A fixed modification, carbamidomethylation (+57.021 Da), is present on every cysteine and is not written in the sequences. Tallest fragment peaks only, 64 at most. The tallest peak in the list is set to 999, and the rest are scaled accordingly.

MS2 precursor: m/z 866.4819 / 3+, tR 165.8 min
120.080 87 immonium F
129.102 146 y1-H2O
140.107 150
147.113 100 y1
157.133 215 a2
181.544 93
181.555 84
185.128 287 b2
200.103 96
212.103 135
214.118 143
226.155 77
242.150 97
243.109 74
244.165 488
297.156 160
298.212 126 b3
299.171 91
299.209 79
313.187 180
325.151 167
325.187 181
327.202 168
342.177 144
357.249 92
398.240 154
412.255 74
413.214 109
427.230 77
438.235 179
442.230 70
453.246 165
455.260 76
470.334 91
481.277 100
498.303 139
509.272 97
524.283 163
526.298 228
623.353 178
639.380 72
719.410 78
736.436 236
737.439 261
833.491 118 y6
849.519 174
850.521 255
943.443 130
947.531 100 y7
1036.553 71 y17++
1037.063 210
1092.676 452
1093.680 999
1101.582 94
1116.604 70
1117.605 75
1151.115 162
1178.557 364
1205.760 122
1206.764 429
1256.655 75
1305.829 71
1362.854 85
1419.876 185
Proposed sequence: ALIVEPSRELAEQTLNNIK[Propionyl]QFK
Certainty: very low

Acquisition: Species in the dataset: Escherichia coli and Homo sapiens. The sample: strain: A549; material: cells; treatment: 4% formaldehyde fixation; dose: 1 mM labeling reagent; time: 30 min labeling; medium: Ham's F-12K with 10% FBS. Proteins were proteolysed with trypsin. Fragmentation: HCD; instrument: Orbitrap Eclipse.